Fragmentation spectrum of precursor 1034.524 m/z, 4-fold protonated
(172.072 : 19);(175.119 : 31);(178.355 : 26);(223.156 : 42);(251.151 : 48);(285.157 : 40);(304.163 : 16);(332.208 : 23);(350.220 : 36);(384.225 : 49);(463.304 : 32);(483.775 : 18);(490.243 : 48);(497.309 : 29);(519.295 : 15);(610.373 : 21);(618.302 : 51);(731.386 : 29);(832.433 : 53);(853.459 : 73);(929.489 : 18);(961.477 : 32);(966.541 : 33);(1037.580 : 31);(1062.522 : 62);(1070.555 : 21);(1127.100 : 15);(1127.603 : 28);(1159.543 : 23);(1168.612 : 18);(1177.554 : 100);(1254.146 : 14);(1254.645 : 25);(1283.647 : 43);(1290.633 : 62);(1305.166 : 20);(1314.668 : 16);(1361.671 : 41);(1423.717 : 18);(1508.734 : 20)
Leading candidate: HIVIFGGEIAMDPLAHVGPGQLTDGTFALDTETLQWER (almost certain)
Mods: none
Formula: C186H284N48O57S
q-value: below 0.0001
Measured neutral mass: 4134.067 Da
Interpreted peaks:
(172.072 : 19) = n/a;(175.119 : 31) = y1;(178.355 : 26) = n/a;(223.156 : 42) = a2;(251.151 : 48) = b2;(285.157 : 40) = n/a;(304.163 : 16) = y2;(332.208 : 23) = b3-H2O;(350.220 : 36) = b3;(384.225 : 49) = n/a;(463.304 : 32) = b4;(483.775 : 18) = b9++;(490.243 : 48) = y3;(497.309 : 29) = n/a;(519.295 : 15) = b10++;(610.373 : 21) = b5;(618.302 : 51) = y4;(731.386 : 29) = y5;(832.433 : 53) = y6;(853.459 : 73) = b8;(929.489 : 18) = b18++;(961.477 : 32) = y7;(966.541 : 33) = b9;(1037.580 : 31) = b10;(1062.522 : 62) = y8;(1070.555 : 21) = b21++;(1127.100 : 15) = b22++;(1127.603 : 28) = b22++ M+1;(1159.543 : 23) = y9-H2O;(1168.612 : 18) = b11;(1177.554 : 100) = y9;(1254.146 : 14) = n/a;(1254.645 : 25) = b25-H2O++;(1283.647 : 43) = b12;(1290.633 : 62) = y10;(1305.166 : 20) = b26-H2O++;(1314.668 : 16) = n/a;(1361.671 : 41) = y11;(1423.717 : 18) = n/a;(1508.734 : 20) = y12

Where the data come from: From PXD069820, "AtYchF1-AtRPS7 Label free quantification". Sample organism: Arabidopsis thaliana. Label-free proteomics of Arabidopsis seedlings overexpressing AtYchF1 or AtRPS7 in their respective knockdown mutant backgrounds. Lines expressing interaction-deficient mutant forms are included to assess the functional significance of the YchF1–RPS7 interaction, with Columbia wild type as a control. Experimental condition: material: whole seedlings; time: 11 days old. The proteins had been digested by trypsin. Peptides were fragmented with HCD and the spectra were recorded on Orbitrap Fusion Lumos.